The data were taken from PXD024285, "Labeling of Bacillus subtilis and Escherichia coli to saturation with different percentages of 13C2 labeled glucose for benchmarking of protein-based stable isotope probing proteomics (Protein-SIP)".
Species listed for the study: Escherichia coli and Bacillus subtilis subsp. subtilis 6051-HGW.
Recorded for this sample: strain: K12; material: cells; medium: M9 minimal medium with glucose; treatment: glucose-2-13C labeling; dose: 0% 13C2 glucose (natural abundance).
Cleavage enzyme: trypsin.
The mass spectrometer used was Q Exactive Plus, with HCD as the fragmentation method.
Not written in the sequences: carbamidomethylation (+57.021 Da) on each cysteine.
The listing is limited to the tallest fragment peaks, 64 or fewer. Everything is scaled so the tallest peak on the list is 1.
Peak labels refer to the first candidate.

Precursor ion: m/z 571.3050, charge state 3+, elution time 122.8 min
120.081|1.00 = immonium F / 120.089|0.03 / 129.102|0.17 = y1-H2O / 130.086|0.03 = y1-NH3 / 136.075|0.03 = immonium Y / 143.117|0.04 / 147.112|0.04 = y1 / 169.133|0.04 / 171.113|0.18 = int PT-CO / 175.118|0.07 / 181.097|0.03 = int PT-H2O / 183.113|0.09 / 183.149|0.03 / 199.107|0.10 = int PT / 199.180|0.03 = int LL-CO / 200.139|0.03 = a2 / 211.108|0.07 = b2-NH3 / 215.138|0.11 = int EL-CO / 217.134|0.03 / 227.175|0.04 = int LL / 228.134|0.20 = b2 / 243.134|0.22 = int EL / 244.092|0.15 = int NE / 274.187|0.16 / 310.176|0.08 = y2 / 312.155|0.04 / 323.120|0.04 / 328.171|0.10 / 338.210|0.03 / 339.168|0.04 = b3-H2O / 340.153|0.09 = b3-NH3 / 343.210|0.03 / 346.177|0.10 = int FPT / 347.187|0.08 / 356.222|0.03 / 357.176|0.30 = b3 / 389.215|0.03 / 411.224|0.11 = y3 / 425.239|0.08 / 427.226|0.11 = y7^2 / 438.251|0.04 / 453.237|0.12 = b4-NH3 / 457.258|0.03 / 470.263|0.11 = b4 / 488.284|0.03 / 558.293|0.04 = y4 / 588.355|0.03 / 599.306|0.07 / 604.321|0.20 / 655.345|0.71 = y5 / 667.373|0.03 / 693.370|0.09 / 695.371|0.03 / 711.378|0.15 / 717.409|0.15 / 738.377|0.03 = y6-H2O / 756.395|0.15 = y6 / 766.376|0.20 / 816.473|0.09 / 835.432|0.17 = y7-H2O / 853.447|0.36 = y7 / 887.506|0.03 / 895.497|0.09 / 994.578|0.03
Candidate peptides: {"LNELLEFPTPFTYK": "almost certain"}
Formula: C83H122N16O23; Source protein: UPF0250 protein YbeD (ybeD, P0A8J6); Residues the ladder does not order: L1-N2, L5-F7